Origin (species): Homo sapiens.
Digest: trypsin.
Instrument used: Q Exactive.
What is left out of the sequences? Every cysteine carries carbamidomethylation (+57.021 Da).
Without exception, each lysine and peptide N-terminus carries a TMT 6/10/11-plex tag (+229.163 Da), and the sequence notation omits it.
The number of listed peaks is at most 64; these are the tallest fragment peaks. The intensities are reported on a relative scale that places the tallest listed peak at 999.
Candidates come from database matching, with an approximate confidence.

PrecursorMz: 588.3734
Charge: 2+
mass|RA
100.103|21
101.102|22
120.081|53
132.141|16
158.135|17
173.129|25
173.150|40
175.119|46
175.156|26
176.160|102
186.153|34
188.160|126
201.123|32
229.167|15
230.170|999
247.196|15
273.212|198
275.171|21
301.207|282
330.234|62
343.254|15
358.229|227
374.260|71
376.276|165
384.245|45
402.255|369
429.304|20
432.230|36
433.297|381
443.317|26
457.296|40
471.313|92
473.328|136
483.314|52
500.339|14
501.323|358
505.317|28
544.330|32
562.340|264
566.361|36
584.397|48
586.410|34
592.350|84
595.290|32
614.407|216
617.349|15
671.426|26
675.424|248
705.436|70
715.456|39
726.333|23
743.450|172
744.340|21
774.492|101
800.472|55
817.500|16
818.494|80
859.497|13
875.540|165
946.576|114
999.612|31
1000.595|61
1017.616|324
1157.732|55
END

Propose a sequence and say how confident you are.
1) ATVIEGK	firm

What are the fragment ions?
376.276 → y1 +K
433.297 → y2 +G
562.340 → y3 +E
675.424 → y4 +I
774.492 → y5 +V
875.540 → y6 +T
301.207 → b1 +A
402.255 → b2 +T
501.323 → b3 +V
614.407 → b4 +I
743.450 → b5 +E
800.472 → b6 +G
544.330 → y3-18
384.245 → b2-18
483.314 → b3-18
273.212 → a1
374.260 → a2
473.328 → a3
586.410 → a4
715.456 → a5
173.129 → int TV-28
201.123 → int TV
230.170 → tag ion

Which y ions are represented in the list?
y1, y2, y3, y4, y5 and y6.

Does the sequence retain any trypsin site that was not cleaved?
No missed sites.

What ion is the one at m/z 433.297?
m/z 433.297 is due to y2, that is, the last 2 residues (GK), charge 1+.